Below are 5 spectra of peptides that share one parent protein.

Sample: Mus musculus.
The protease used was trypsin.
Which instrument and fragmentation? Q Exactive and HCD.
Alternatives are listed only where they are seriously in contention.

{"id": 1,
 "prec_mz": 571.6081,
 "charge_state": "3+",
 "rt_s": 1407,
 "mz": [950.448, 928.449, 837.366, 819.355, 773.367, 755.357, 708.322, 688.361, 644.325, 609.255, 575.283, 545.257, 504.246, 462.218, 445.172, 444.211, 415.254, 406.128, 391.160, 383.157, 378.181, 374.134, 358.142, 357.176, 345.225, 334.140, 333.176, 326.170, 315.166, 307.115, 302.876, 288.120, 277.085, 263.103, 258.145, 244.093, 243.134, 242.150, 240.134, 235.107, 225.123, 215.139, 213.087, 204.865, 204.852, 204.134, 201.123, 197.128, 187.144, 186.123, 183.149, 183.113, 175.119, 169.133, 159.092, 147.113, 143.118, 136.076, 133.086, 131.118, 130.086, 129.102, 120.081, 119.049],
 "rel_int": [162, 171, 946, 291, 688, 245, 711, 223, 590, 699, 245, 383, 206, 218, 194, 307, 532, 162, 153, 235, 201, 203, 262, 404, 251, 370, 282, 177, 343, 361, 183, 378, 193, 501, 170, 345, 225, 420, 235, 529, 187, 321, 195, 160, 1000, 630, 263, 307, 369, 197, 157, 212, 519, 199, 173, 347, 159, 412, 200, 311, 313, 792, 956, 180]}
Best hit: LQDFASTIEVM(ox)EEGK
ID confidence: 99%
Next best: n/a
Fragment assignments: F immonium = 120.081, y7 = 837.366, y1-H2O = 129.102, y6 = 708.322, y5 = 609.255, y7-CH4SO = 773.367, y2 = 204.134, y6-CH4SO = 644.325, b2 = 242.150, b3 = 357.176, y5-CH4SO = 545.257, internal-DFA = 334.140, y1 = 147.113, y3-H2O = 315.166, y1-NH3 = 130.086, y4-H2O = 444.211, y7-H2O = 819.355, y3 = 333.176, b5 = 575.283, y4 = 462.218, b4 = 504.246, y2-H2O = 186.123, b2-NH3 = 225.123, y8 = 950.448, internal-M(ox)EE = 406.128, internal-QDF = 391.160

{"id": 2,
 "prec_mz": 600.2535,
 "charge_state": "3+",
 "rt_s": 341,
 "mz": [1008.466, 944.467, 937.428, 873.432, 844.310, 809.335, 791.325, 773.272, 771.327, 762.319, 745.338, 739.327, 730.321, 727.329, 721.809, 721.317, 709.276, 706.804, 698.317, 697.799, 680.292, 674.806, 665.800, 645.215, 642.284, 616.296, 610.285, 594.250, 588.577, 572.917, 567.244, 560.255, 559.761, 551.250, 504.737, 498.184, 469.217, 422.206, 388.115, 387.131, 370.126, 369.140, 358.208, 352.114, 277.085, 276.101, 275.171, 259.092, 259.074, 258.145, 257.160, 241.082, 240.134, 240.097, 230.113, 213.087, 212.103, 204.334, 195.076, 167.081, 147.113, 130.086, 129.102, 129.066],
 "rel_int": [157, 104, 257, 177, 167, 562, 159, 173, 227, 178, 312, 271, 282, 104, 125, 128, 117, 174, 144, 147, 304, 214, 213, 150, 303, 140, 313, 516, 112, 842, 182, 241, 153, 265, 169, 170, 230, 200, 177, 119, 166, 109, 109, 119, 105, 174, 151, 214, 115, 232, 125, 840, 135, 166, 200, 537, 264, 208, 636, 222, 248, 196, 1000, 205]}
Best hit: QEEEM(ox)QAKEEEM(ox)QK
ID confidence: 99%
Next best: n/a
Fragment assignments: y1-H2O = 129.102, b2-NH3 = 241.082, y6 = 809.335, prec-H2O+++ = 594.250, y10-CH4SO++ = 610.285, y6-CH4SO = 745.338, y5 = 680.292, y10++ = 642.284, y12-CH4SO++ = 739.327, y4 = 551.250, y7 = 937.428, y1 = 147.113, y9-NH3++ = 560.255, y2-NH3 = 258.145, y7++ = 469.217, y12++ = 771.327, internal-EE = 259.092, y11-CH4SO++ = 674.806, a2 = 230.113, y3 = 422.206, y1-NH3 = 130.086, y12-H2O++ = 762.319, y7-CH4SO = 873.432, y11++ = 706.804, internal-M(ox)Q = 276.101, b6-H2O = 773.272, b4-H2O = 498.184, y8++ = 504.737, b7-H2O = 844.310, b3-NH3 = 370.126, b2-H2O = 240.097, y6-H2O = 791.325, y8 = 1008.466, y9-H2O++ = 559.761, y2 = 275.171, b5-H2O = 645.215, y11-H2O++ = 697.799, y5-CH4SO = 616.296, y2-H2O = 257.160, internal-EM(ox)-H2O = 259.074, y3-CH4SO = 358.208, b3-H2O = 369.140, internal-EM(ox) = 277.085, y8-CH4SO = 944.467

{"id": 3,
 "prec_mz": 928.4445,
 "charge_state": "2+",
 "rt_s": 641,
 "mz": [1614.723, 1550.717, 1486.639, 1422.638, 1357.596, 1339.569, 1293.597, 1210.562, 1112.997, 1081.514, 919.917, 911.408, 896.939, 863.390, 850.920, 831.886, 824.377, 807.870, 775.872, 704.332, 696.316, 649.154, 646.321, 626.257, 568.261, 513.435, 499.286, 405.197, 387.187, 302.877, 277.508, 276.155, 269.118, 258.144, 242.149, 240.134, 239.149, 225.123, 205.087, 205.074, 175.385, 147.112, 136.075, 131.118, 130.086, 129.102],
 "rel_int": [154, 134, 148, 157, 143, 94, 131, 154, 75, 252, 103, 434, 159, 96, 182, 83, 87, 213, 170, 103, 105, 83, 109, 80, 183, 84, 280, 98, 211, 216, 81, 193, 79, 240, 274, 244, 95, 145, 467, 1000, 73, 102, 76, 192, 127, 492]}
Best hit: LQKEM(ox)EGLSQQYEEK
ID confidence: 99%
Next best: n/a
Fragment assignments: y1-H2O = 129.102, y7 = 911.408, b4 = 499.286, b2 = 242.149, y9 = 1081.514, y2-H2O = 258.144, y13++ = 807.870, y3-H2O = 387.187, y2 = 276.155, y4 = 568.261, y13-CH4SO++ = 775.872, y12-CH4SO = 1422.638, y10 = 1210.562, y13 = 1614.723, y12 = 1486.639, b2-NH3 = 225.123, y11 = 1357.596, y11-CH4SO = 1293.597, y1-NH3 = 130.086, b5 = 646.321, y5 = 696.316, prec-NH3++ = 919.917, y1 = 147.112, y3 = 405.197, y14-NH3++ = 863.390, y11-H2O = 1339.569, y6 = 824.377, Y immonium = 136.075

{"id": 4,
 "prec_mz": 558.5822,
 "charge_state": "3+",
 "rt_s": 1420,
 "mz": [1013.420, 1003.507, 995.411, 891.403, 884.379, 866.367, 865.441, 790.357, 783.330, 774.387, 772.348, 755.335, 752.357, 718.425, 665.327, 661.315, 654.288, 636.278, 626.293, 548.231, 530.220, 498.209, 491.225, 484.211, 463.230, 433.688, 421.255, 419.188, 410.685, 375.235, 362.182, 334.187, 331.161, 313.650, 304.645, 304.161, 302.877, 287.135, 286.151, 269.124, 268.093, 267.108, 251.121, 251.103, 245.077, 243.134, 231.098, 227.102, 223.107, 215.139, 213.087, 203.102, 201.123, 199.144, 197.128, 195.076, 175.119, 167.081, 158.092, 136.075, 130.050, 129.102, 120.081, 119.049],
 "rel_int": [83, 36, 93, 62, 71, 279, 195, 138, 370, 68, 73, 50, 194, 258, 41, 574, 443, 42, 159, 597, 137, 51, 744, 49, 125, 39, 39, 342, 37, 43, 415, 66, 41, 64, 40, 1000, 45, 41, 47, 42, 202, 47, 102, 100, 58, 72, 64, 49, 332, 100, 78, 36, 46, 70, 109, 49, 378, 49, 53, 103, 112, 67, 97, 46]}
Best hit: (pyro)-QLHEYETELEDER
ID confidence: 99%
Next best: n/a
Fragment assignments: y2 = 304.161, b4 = 491.225, y4 = 548.231, y5 = 661.315, b5 = 654.288, b3 = 362.182, y1 = 175.119, b6 = 783.330, y3 = 419.188, b7-H2O = 866.367, a5 = 626.293, y6 = 790.357, y4-H2O = 530.220, a4 = 463.230, a2 = 197.128, Y immonium = 136.075, internal-EL-CO = 215.139, b8-H2O = 995.411, b8 = 1013.420, internal-ET-H2O = 213.087, y6-H2O = 772.348, internal-EL = 243.134, b7 = 884.379, a3 = 334.187, internal-ET = 231.098, y7 = 891.403, internal-ED = 245.077, y1-NH3 = 158.092, b8-H2O++ = 498.209, a6 = 755.335, internal-HE = 267.108, y2-H2O = 286.151, b5-H2O = 636.278, y2-NH3 = 287.135, y5++ = 331.161, b7-H2O++ = 433.688, internal-ET-CO = 203.102

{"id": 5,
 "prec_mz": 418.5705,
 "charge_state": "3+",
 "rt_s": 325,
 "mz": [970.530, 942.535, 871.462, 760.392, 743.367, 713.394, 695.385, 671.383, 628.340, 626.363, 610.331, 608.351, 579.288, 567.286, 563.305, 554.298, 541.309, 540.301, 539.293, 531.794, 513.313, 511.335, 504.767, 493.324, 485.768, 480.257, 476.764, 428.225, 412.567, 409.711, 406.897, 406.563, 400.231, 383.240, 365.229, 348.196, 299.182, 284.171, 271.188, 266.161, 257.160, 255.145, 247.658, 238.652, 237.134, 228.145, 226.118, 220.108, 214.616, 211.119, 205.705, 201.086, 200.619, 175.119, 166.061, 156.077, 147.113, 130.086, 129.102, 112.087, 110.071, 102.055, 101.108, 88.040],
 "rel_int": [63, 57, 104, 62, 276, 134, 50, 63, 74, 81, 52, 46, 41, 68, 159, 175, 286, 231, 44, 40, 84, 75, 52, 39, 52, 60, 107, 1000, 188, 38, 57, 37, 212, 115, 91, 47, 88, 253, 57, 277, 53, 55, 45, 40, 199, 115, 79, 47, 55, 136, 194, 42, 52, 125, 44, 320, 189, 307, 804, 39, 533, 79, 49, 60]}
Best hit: ARAELSDKVHK
ID confidence: 99%
Next best: n/a
Fragment assignments: b4 = 428.225, y1-H2O = 129.102, H immonium = 110.071, y1-NH3 = 130.086, b5 = 541.309, y2-H2O = 266.161, b7 = 743.367, y2 = 284.171, a4 = 400.231, internal-VH = 237.134, y1 = 147.113, prec-H2O+++ = 412.567, b10++ = 554.298, b2-NH3 = 211.119, y6 = 713.394, b2 = 228.145, y3 = 383.240, b9-H2O++ = 476.764, b8 = 871.462, y3-H2O = 365.229, b3 = 299.182, a5 = 513.313, y5 = 626.363, E immonium = 102.055, y4 = 511.335, b6 = 628.340, b9 = 970.530, internal-DKVH = 480.257, D immonium = 88.040, a9 = 942.535, a3 = 271.188, b4++ = 214.616, b9++ = 485.768, b6-H2O = 610.331, y6-H2O = 695.385, K immonium = 101.108, y6-H2O++ = 348.196, y5-H2O = 608.351, y4-NH3++ = 247.658, internal-AE = 201.086, R-NH3 immonium = 112.087, y4-H2O = 493.324

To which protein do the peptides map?
Myosin-11 (Myh11, O08638).